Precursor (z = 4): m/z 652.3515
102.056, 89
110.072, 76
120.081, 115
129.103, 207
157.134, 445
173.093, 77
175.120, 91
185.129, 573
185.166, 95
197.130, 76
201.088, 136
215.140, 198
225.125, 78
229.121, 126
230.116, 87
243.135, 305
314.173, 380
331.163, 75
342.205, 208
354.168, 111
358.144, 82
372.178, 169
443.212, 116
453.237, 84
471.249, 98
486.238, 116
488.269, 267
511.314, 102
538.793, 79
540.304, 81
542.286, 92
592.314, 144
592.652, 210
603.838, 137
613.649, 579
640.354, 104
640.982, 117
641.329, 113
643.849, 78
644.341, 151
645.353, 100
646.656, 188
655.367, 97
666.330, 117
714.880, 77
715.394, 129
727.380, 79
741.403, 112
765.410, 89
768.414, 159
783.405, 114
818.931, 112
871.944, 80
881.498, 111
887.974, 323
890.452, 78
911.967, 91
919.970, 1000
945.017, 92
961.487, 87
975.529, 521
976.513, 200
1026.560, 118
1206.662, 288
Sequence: IAELEVLPMEKM(+15.99)PEVIQEHKAR, probable, 90%; or IAELEVLPM(+15.99)EKMPEVIQEHKAR, outside chance, 5%
Mods: oxidation on M12
Elemental formula: C114H192N30O35S2
Calculated monoisotopic mass: 2605.3608 Da
Mass error: +6.2 ppm
Backbone bonds with an ion: 12 of 21
From protein: Redox-sensing transcriptional repressor Rex (rex, A0A1M6L7M0)
Precursor neutral mass: 2605.377 Da
Peak assignments for the first candidate:
mz,ion
175.120,y1+
511.314,y4+
640.354,y5+
768.414,y6+
881.498,y7+
1206.662,y10+
603.838,y10++
741.403,y12++
613.649,y15+++
976.513,y16++
727.380,y18+++
185.129,b2+
314.173,b3+
655.367,b6+
157.134,a2+
173.093,AE-CO internal
201.088,AE internal
215.140,EL-CO internal
225.125,EL-H2O internal
229.121,EV internal
243.135,EL internal
342.205,LEV internal
354.168,ELE-H2O internal
358.144,PME internal
372.178,ELE internal
471.249,ELEV internal
486.238,PMEK internal
102.056,immonium E
110.072,immonium H

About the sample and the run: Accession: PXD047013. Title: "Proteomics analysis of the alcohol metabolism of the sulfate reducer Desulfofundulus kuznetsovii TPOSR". The material is from Desulfofundulus sp. TPOSR. Experimental condition: strain: TPOSR (DSM 110707); genome: GCF_011393055.1; material: cells; treatment: lactate (20 mM) as electron donor; time: mid-exponential phase. The peptides result from digestion with trypsin. The peptide ions were fragmented by HCD; the mass spectrometer was Orbitrap Exploris 480.